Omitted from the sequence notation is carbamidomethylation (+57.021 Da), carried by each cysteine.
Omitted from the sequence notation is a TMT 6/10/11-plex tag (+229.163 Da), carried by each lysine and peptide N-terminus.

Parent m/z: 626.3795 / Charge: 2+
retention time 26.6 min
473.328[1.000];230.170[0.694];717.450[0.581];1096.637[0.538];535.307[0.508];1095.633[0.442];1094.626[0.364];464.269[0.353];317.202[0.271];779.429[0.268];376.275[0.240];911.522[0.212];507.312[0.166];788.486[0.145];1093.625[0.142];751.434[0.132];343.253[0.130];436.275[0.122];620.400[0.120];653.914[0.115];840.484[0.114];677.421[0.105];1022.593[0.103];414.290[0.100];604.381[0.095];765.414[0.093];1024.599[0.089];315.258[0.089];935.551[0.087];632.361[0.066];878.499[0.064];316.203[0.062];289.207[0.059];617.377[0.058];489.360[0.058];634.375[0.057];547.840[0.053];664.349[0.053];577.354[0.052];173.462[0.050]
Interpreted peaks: 376.28 [y1]; 473.33 [y2]; 620.40 [y3]; 717.45 [y4]; 788.49 [y5]; 935.55 [y6]; 317.20 [b1]; 464.27 [b2]; 535.31 [b3]; 632.36 [b4]; 779.43 [b5]; 289.21 [a1]; 436.28 [a2]; 507.31 [a3]; 751.43 [a5]; 617.38 [precursor-H2O^2]; 230.17 [cleaved tag]
Sequences that fit:
1. SFAPFPK, confident
Modifications: only the fixed ones
Formula: C56[13C]8H96N10[15N]2O13
Cleavages seen: 6 of 6
Protein: Aluminum induced protein with YGL and LRDR motifs (At3g22850, Q9LIL3)
Protein positions: 181-187
Stretches of unproven order: none

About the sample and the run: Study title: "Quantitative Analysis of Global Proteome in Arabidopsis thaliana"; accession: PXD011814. The sample comes from Arabidopsis thaliana. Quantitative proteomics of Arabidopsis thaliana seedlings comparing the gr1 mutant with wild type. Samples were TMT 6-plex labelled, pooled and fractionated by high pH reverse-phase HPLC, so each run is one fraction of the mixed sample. The sample: material: seedling. enzyme=trypsin. Setup: Q Exactive, HCD.